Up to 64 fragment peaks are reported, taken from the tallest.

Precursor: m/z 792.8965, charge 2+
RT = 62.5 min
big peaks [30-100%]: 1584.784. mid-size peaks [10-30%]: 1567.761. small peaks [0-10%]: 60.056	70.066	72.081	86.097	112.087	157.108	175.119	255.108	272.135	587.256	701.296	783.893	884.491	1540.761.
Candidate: RDWENPGVTQLNR
Confidence in the match: 0.90
Chemical formula: C67H105N23O22 | Calculated monoisotopic mass: 1583.7805 Da | Backbone bonds with an ion: 4 of 12 | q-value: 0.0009 | Protein match: Beta-galactosidase (lacZ, P00722) | Location: 15-27 | Taxon: Escherichia coli | Stretches of unproven order: R1-D2, W3-E4, P6-N12
Fragment annotation:
| m/z | ion |
|---|---|
| 70.066 | Imm-P |
| 72.081 | Imm-V |
| 86.097 | Imm-L/I |
| 112.087 | Imm-R-NH3 |
| 157.108 | y1-H2O |
| 175.119 | y1 |
| 255.108 | b2-NH3 |
| 272.135 | b2 |
| 587.256 | b4 |
| 701.296 | b5 |
| 783.893 | precursor-H2O^2+ |
| 884.491 | y8 |
| 1584.784 | precursor |

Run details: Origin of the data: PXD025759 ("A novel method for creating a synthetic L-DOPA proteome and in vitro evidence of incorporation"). The specimen is from Homo sapiens. Conditions of this sample: strain: SH-SY5Y; material: cell lysate tryptic digest (pooled, untreated cells); treatment: tyrosinase conversion; dose: tyrosinase:peptide 2:1. The protease used was trypsin. Source instrument: Q Exactive.